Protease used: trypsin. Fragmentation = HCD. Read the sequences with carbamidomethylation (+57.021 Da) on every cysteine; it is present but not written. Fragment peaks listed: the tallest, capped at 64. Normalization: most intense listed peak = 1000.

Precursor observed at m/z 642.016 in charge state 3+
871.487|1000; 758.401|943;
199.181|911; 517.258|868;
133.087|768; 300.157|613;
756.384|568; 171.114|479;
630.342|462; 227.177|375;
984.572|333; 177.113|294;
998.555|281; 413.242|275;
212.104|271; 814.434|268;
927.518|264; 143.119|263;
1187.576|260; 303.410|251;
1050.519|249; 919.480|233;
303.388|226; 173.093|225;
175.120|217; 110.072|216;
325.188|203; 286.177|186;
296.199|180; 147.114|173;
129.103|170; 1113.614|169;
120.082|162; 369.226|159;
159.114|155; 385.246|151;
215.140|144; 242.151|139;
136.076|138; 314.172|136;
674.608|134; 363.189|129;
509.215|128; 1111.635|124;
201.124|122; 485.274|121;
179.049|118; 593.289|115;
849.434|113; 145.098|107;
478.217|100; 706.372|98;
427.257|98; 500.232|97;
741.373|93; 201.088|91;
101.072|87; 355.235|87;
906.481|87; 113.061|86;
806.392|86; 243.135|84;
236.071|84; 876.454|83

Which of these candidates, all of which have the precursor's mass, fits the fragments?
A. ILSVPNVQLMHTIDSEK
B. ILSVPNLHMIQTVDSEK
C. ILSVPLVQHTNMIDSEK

B, which is ILSVPNLHMIQTVDSEK.

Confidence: very high, 99%
Assignments:
y1 147.114
y3 363.189
y4 478.217
y7 806.392
y8 919.480
y9 1050.519
y10 1187.576
y13 2+ 756.384
y15 2+ 849.434
b2 227.177
y1-H2O 129.103
y3-H2O 2+ 173.093
b3-H2O 296.199
a2 199.181
internal PNL 325.188
internal PNLHM 593.289
internal PNLHMI 706.372
Q immonium 101.072
H immonium 110.072
Another precursor seems to contribute: VAEILQLPNMR (2+, m/z 642.36): b2 171.114, y1 175.120, b3 300.157, b4 413.242, y4 517.258, y5 630.342, y6 758.401, y7 871.487, y8 984.572, y9 1113.614